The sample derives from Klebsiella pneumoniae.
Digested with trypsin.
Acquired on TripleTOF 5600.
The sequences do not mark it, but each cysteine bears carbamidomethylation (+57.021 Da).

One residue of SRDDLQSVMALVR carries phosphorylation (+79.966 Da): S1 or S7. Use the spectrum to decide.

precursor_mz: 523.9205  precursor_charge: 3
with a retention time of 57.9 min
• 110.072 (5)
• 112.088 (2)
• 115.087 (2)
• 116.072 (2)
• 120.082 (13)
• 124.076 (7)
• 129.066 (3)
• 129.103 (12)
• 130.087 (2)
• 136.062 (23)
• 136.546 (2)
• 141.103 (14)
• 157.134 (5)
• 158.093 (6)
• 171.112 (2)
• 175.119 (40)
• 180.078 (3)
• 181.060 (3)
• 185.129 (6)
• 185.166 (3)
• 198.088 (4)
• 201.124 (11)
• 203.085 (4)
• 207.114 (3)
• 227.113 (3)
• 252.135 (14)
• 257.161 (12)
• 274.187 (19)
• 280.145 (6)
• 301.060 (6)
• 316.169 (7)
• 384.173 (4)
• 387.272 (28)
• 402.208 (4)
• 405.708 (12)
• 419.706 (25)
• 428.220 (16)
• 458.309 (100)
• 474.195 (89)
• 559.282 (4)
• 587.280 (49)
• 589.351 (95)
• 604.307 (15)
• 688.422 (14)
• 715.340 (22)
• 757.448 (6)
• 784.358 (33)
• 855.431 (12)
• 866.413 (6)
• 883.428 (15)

A fit to b_4 at 474.195, b_5 at 587.280 and b_6 at 715.340 is obtained with S7 and not with S1. Site: S7. Peptide: SRDDLQS(ph)VMALVR.

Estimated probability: 99%
Fragment matches: y_4 at 458.309, y_5 at 589.351, b_4 at 474.195, b_5 at 587.280, y_1 at 175.119, b_7-98 at 784.358, y_3 at 387.272, b_6 at 715.340, y_2 at 274.187, b_8-98 at 883.428, y_6 at 688.422, y_2-17 at 257.161, int. MAL at 316.169, y_7-98 at 757.448, y_1-17 at 158.093, int. AL at 185.129, int. AL-28 at 157.134, a_5 at 559.282, int. MA at 203.085, b_2-17 at 227.113, imm(R-17) at 112.088